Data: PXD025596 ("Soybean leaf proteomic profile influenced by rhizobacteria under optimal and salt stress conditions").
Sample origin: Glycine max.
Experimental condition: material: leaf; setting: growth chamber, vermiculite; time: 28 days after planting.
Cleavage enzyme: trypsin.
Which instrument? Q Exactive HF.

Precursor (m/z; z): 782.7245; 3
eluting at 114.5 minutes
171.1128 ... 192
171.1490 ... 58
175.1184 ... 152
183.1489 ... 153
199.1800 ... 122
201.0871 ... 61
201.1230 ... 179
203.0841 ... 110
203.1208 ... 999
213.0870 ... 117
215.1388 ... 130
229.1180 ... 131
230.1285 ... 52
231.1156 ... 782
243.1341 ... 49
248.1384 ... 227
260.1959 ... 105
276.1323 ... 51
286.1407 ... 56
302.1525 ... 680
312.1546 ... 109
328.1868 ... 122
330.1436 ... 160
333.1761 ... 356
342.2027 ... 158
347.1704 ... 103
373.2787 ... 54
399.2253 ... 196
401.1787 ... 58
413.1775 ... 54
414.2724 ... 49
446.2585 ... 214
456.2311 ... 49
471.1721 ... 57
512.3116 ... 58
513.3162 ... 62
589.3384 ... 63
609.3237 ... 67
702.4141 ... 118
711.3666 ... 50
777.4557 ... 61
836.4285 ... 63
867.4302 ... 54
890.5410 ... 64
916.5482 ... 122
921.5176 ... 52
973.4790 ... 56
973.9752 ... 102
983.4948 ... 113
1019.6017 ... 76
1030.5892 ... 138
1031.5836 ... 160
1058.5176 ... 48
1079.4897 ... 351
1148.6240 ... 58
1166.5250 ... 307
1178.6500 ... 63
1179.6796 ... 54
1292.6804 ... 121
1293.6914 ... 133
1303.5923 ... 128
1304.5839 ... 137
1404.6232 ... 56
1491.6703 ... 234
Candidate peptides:
* VMAVLDILSTHSPDEEYIGEK (99%)
Modified residues: none
Explained intensity: 61%
Backbone bonds with an ion: 11 of 20
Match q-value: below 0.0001
Precursor neutral mass: 2345.152 Da
Residues whose order the peaks leave open: V1-M2, L5-L8, P13-E16, G19-K21
Labelled peaks:
171.1128 ... 192 = internal AV
171.1490 ... 58 = none
175.1184 ... 152 = none
183.1489 ... 153 = none
199.1800 ... 122 = none
201.0871 ... 61 = none
201.1230 ... 179 = internal LS
203.0841 ... 110 = internal MA
203.1208 ... 999 = a2
213.0870 ... 117 = internal PD
215.1388 ... 130 = none
229.1180 ... 131 = internal LD
230.1285 ... 52 = none
231.1156 ... 782 = b2
243.1341 ... 49 = none
248.1384 ... 227 = none
260.1959 ... 105 = none
276.1323 ... 51 = none
286.1407 ... 56 = none
302.1525 ... 680 = b3
312.1546 ... 109 = none
328.1868 ... 122 = internal VLD
330.1436 ... 160 = none
333.1761 ... 356 = y3
342.2027 ... 158 = internal LDI
347.1704 ... 103 = none
373.2787 ... 54 = none
399.2253 ... 196 = internal AVLD
401.1787 ... 58 = none
413.1775 ... 54 = internal STHS
414.2724 ... 49 = none
446.2585 ... 214 = y4
456.2311 ... 49 = none
471.1721 ... 57 = internal PDEE
512.3116 ... 58 = none
513.3162 ... 62 = none
589.3384 ... 63 = none
609.3237 ... 67 = y5
702.4141 ... 118 = none
711.3666 ... 50 = none
777.4557 ... 61 = none
836.4285 ... 63 = none
867.4302 ... 54 = none
890.5410 ... 64 = none
916.5482 ... 122 = none
921.5176 ... 52 = none
973.4790 ... 56 = y17 2+
973.9752 ... 102 = y17 2+ isotope
983.4948 ... 113 = none
1019.6017 ... 76 = none
1030.5892 ... 138 = none
1031.5836 ... 160 = none
1058.5176 ... 48 = y19 2+
1079.4897 ... 351 = y9
1148.6240 ... 58 = none
1166.5250 ... 307 = y10
1178.6500 ... 63 = none
1179.6796 ... 54 = none
1292.6804 ... 121 = none
1293.6914 ... 133 = none
1303.5923 ... 128 = y11
1304.5839 ... 137 = none
1404.6232 ... 56 = y12
1491.6703 ... 234 = y13
Apparently also in the isolation window: QFAAEEISSMVLIK, 2+, precursor 783.42. Ions: 260.1959 -> y2, 276.1323 -> b2, 347.1704 -> b3, 373.2787 -> y3, 777.4557 -> y7, 890.5410 -> y8, 1148.6240 -> y10